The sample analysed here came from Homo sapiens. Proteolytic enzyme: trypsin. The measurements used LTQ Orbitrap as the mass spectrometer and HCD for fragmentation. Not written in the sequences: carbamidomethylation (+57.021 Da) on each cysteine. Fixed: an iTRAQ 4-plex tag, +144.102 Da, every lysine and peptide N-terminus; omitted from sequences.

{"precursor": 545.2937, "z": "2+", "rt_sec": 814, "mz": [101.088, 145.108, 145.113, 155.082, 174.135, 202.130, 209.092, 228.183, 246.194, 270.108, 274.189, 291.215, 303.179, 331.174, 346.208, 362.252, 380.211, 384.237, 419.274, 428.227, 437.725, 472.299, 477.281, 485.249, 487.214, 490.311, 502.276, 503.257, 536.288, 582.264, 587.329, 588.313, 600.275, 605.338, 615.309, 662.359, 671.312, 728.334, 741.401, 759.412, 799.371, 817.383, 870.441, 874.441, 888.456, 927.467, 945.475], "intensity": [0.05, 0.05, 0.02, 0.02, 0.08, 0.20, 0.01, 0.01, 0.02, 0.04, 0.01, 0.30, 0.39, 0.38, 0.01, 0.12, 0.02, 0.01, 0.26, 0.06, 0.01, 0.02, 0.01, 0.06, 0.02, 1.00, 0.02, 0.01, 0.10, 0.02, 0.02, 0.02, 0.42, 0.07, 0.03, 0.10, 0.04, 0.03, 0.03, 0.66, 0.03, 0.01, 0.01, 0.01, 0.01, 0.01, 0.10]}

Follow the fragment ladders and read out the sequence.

The neutral mass calculated from the precursor m/z 545.2937 and charge 2+ is 1088.573 Da.

y series from the C-terminal end, starting value H2O + H+ (19.018):
y1 291.215: +272.197 = K(+144.10)
y2 362.252: +71.037 = A
y3 419.274: +57.022 = G
y4 490.311: +71.037 = A
y5 605.338: +115.027 = D
y6 662.359: +57.021 = G
y7 759.412: +97.053 = P
y8 888.456: +129.044 = E
Beyond the last y ion, up to the whole peptide (MH+): 201.12 = G with the terminal +144.10

Reading from the N-terminal end, the b series starts at a proton (1.007):
b1 202.130: +201.123 = G with the terminal +144.10
b2 331.174: +129.044 = E
b3 428.227: +97.053 = P
b4 485.249: +57.022 = G
b5 600.275: +115.026 = D
b6 671.312: +71.037 = A
b7 728.334: +57.022 = G
b8 799.371: +71.037 = A
Last b ion to MH+ minus water: 272.20 = K(+144.10)

Assigned peptide GEPGDAGAK, theoretical mass 1088.571 Da.

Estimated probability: 99%
Assigned peaks: [(145.108, "cleaved tag"), (155.082, "int. PG"), (174.135, "a1"), (202.130, "b1"), (270.108, "int. PGD"), (274.189, "y1-NH3"), (291.215, "y1"), (303.179, "a2"), (331.174, "b2"), (362.252, "y2"), (380.211, "y7²⁺"), (419.274, "y3"), (428.227, "b3"), (472.299, "y4-H2O"), (485.249, "b4"), (490.311, "y4"), (536.288, "prec-H2O²⁺"), (582.264, "b5-H2O"), (587.329, "y5-H2O"), (588.313, "y5-NH3"), (600.275, "b5"), (605.338, "y5"), (662.359, "y6"), (671.312, "b6"), (728.334, "b7"), (741.401, "y7-H2O"), (759.412, "y7"), (799.371, "b8"), (870.441, "y8-H2O"), (888.456, "y8")]